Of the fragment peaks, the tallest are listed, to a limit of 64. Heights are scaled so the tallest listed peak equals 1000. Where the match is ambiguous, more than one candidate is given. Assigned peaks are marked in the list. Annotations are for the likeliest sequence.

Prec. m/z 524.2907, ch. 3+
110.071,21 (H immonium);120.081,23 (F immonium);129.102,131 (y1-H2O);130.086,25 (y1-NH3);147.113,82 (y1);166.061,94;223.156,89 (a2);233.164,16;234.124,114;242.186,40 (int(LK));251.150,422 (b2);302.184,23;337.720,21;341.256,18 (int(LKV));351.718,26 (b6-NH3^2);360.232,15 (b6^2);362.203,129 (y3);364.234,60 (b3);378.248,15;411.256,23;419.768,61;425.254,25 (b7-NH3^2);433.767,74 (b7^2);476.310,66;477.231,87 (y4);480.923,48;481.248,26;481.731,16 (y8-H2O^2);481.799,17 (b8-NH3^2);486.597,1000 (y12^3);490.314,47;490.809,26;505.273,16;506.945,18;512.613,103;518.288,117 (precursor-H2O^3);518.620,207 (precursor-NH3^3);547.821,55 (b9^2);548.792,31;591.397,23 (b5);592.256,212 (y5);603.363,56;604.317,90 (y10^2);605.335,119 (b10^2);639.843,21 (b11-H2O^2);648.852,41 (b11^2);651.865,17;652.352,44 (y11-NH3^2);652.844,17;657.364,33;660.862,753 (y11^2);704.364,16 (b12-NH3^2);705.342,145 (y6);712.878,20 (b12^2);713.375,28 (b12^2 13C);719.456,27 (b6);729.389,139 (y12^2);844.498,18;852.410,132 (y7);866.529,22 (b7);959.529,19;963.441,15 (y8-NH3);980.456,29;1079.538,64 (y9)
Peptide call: LHLKVQFLDDSQK (very strong, 99%)
Modified residues: none; Precursor error: -0.8 ppm; Matched intensity: 83%

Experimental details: Recorded for this sample: run type: standard. The fragments were produced by HCD. Source: synthetic peptides.